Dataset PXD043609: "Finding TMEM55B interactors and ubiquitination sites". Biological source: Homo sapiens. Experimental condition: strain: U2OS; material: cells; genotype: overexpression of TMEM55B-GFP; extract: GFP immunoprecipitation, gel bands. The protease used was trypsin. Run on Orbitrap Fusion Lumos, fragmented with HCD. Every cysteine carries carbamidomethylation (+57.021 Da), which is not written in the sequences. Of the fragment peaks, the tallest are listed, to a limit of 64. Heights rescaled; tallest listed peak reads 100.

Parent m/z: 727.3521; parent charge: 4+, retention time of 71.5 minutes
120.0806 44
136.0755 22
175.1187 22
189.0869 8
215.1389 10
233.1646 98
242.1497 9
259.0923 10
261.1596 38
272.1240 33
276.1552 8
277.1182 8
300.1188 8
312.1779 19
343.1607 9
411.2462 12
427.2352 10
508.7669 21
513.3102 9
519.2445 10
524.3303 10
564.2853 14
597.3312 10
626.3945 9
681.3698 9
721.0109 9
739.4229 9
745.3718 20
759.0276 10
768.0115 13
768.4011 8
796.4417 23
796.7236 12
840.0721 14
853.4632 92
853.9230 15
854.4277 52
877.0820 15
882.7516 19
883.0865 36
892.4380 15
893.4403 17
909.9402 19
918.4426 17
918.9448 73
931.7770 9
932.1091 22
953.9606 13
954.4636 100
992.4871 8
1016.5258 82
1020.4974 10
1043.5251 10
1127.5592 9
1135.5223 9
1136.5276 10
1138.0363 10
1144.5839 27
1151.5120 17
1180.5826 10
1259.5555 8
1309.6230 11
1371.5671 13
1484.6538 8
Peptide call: LFEELYEDHGDTLSLQYGGSQLVHR
Reliability: near certain, 99%
Mods: none | Calculated monoisotopic mass: 2905.3883 Da | Error: -3.1 ppm | Cleavages seen: 13 of 24 | Protein: Polyphosphoinositide phosphatase (FIG4, Q92562) | Protein's organism: Homo sapiens | Stretches of unproven order: Y6-L15, S20-Q21
Annotation: 120.0806 (imm F), 136.0755 (imm Y), 175.1187 (y1), 215.1389 (int. TL), 233.1646 (a2), 242.1497 (int. LQ), 259.0923 (int. EE), 261.1596 (b2), 277.1182 (int. FE), 312.1779 (y2), 411.2462 (y3), 427.2352 (y8^2), 508.7669 (y9^2), 519.2445 (b4), 524.3303 (y4), 564.2853 (y10-NH3^2), 739.4229 (y6), 759.0276 (y20^3), 796.4417 (y7), 796.7236 (y21^3), 853.4632 (y8), 882.7516 (y23^3), 883.0865 (y23^3 13C), 931.7770 (y24^3), 932.1091 (y24^3 13C), 1016.5258 (y9), 1127.5592 (y10-NH3), 1138.0363 (y20^2), 1144.5839 (y10)